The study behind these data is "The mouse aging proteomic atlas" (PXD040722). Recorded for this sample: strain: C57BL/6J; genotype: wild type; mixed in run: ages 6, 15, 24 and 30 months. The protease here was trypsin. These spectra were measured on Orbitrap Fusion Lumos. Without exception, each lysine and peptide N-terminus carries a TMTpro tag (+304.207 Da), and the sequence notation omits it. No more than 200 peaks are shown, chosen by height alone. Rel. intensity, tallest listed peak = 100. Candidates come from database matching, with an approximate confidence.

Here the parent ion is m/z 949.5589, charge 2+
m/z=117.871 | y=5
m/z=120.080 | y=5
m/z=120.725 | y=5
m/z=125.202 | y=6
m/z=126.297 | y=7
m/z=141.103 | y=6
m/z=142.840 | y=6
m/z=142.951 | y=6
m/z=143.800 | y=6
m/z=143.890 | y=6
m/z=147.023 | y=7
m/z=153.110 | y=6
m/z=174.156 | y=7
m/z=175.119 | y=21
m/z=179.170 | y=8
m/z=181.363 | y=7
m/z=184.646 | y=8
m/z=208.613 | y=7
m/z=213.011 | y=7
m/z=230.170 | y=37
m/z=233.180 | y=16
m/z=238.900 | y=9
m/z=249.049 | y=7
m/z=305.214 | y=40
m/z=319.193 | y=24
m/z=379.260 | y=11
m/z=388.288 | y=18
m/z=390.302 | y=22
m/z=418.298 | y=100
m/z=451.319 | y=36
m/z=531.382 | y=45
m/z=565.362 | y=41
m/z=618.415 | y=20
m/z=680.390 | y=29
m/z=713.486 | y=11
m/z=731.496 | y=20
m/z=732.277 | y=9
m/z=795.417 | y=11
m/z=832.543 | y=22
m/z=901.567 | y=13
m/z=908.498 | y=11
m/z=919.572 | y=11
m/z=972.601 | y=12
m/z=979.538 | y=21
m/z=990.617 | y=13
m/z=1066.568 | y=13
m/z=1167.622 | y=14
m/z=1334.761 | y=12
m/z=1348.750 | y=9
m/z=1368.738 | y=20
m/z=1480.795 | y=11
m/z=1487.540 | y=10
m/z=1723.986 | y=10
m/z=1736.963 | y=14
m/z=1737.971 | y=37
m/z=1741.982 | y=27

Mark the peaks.
y1 (451.319), y2 (565.362), y3 (680.390), y4 (795.417), y5 (908.498), y6 (979.538), y7 (1066.568), y8 (1167.622), b1 (418.298), b2 (531.382), b3 (618.415), b4 (731.496), b5 (832.543), b6 (919.572), b7 (990.617), b4-H2O (713.486), b6-H2O (901.567), b7-H2O (972.601), a1 (390.302), cleaved tag (305.214)

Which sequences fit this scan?
LISLTSALDDNK - high

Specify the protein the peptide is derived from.
Mitochondrial proton/calcium exchanger protein (Letm1, Q9Z2I0), residues 667 to 678.